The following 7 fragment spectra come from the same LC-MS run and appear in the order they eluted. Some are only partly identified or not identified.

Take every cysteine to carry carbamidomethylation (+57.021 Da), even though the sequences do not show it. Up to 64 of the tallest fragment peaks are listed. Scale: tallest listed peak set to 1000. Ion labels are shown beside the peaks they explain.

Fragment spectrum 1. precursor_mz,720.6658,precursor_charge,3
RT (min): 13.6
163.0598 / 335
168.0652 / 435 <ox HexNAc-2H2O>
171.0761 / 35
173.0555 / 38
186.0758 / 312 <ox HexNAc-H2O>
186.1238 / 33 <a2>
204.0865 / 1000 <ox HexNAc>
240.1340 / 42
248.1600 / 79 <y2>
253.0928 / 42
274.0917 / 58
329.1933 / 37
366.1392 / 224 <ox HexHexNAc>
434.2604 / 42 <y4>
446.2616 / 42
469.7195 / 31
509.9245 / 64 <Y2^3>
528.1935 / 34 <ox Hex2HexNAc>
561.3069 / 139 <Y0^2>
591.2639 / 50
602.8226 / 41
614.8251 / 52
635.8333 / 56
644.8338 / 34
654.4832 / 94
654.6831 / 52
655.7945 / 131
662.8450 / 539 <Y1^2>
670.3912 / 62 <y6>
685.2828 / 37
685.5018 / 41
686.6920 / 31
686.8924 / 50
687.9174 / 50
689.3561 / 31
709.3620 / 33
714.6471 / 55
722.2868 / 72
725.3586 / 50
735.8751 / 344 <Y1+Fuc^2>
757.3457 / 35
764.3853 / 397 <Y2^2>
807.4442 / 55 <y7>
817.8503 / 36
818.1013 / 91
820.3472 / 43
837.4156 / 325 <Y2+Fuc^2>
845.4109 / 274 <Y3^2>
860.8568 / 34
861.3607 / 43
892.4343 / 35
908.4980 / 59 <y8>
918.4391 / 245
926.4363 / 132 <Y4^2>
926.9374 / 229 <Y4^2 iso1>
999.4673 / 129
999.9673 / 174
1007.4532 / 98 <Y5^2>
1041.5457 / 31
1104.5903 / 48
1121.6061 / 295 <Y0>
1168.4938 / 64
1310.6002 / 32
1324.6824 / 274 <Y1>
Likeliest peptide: NVTHHVSVTK carrying about 1038 Da of N-glycan of unsettled composition (highly likely)

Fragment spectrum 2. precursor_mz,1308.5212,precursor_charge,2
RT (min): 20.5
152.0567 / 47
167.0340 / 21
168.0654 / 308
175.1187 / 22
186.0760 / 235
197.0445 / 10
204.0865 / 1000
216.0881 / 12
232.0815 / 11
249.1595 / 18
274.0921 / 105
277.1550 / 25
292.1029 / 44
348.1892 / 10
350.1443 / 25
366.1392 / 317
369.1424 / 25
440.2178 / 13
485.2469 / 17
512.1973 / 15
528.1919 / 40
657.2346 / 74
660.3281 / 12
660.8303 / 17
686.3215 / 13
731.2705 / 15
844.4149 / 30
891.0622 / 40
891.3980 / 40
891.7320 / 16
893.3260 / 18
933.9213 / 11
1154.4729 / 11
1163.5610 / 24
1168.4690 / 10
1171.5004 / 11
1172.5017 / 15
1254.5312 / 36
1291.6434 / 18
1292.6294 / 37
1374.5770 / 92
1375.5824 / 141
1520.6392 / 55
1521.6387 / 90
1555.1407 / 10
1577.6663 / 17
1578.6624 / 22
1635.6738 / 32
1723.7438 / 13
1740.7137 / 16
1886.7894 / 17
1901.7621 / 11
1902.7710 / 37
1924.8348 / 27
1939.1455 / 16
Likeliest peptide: none found

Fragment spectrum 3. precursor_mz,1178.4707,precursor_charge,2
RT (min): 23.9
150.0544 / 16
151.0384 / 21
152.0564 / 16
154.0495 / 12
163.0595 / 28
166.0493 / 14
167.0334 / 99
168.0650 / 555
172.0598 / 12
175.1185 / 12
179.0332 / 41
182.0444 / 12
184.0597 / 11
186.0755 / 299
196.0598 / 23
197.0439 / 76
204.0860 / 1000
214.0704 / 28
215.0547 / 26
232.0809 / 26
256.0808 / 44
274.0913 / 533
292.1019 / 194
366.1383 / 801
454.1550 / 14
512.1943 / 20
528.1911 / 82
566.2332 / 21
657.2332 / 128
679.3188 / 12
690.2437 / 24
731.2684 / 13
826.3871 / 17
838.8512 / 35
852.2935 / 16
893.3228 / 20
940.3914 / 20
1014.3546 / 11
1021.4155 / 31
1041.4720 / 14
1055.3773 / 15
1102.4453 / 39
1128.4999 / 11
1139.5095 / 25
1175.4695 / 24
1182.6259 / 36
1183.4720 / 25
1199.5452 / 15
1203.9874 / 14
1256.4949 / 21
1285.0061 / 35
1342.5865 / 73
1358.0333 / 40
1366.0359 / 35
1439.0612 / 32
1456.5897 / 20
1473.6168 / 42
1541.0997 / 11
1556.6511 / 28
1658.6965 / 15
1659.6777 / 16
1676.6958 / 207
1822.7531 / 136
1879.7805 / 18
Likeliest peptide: no peptide assigned

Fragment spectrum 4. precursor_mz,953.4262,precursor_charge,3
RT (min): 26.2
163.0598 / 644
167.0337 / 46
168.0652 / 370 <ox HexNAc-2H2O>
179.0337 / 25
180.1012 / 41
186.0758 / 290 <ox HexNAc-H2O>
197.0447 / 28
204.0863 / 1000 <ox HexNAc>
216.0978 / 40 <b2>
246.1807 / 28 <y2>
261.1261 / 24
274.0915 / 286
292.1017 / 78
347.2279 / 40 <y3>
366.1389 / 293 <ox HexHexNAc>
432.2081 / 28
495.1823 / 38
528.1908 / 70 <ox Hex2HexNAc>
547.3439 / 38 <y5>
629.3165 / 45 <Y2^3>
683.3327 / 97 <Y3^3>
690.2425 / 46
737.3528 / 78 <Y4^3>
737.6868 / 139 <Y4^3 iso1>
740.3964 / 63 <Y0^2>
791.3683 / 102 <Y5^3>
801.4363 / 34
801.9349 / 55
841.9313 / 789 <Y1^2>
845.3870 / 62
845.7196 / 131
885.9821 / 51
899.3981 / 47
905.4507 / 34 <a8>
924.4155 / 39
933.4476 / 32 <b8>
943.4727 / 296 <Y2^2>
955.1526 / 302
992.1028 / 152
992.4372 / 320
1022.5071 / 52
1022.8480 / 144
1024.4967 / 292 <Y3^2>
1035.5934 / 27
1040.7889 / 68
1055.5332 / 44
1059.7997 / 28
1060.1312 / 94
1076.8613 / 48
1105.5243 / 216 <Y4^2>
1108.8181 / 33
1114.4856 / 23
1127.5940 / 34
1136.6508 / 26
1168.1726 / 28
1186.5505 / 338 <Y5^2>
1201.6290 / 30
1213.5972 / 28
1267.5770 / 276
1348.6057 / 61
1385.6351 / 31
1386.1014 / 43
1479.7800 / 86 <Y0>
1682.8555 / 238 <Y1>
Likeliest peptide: SQNDKFNVSLTVK carrying about 1378 Da of N-glycan of unsettled composition (highly likely)

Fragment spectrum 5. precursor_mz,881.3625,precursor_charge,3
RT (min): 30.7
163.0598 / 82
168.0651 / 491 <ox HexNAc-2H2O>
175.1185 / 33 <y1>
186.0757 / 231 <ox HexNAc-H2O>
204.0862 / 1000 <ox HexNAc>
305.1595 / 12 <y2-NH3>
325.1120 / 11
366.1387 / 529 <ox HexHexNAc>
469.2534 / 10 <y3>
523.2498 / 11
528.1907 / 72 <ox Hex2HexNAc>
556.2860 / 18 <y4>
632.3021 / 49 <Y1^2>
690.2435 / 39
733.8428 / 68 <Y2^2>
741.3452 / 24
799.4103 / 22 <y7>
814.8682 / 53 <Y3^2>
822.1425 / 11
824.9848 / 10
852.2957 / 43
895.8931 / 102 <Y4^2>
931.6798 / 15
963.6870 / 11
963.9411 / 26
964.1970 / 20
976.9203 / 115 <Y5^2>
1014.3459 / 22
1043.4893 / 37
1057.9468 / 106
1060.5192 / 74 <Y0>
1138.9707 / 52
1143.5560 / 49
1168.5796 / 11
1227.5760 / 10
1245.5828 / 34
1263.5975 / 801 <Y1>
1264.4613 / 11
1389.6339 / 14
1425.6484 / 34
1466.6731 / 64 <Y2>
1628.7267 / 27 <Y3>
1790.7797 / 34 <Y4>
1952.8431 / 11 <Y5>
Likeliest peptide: FN(HexNAc3Hex6)GSVSFFR (highly likely)
Bonds covered: 4 of 8
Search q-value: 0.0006

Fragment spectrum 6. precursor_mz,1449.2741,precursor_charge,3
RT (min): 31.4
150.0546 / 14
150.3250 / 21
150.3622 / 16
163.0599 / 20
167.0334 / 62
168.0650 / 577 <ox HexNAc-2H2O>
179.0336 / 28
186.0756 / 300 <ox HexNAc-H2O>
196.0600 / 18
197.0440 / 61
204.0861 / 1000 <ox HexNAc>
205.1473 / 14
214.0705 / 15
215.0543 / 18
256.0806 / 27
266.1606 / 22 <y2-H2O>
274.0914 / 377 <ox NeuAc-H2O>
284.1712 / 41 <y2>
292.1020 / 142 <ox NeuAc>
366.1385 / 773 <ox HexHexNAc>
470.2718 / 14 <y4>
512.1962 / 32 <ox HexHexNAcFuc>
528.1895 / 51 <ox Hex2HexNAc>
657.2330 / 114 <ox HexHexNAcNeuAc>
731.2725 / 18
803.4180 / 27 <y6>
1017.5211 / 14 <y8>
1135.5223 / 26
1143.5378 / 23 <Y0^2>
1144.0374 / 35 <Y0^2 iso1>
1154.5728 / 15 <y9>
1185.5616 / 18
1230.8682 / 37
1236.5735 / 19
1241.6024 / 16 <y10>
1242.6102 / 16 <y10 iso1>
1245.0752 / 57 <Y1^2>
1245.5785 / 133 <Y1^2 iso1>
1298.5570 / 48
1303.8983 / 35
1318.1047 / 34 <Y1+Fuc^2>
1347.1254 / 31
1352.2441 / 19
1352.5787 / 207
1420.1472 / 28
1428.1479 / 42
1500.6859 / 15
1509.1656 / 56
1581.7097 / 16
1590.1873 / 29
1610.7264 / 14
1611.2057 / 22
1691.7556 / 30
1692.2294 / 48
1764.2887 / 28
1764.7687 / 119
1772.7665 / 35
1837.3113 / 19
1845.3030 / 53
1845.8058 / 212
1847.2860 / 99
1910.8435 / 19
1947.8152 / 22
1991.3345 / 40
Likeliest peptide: CGLSQSQGN(HexNAc4Hex5Fuc1NeuAc1)LSHVDWFSVHK (highly likely)
Bonds covered: 6 of 19
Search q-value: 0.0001

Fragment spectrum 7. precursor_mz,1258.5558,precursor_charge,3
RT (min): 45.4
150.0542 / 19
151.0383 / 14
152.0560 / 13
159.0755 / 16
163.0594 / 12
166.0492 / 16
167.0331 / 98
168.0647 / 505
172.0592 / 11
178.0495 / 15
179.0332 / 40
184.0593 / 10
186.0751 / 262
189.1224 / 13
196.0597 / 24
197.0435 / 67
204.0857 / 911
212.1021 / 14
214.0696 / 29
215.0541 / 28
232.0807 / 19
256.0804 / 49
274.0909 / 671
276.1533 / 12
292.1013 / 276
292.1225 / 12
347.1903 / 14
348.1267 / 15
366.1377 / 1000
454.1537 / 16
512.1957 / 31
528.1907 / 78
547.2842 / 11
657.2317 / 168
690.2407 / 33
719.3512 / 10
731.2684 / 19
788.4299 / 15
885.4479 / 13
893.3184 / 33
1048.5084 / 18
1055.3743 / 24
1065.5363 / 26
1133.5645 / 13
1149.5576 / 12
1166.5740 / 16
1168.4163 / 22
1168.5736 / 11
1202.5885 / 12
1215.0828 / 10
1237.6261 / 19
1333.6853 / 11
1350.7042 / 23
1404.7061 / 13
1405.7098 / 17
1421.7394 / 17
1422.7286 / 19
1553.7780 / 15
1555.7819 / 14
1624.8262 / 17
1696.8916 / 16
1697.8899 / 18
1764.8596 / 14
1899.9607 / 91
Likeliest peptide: no peptide assigned

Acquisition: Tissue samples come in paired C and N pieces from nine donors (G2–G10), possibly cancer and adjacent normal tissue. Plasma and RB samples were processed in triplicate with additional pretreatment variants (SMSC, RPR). Digest: trypsin. Precursors were fragmented using HCD.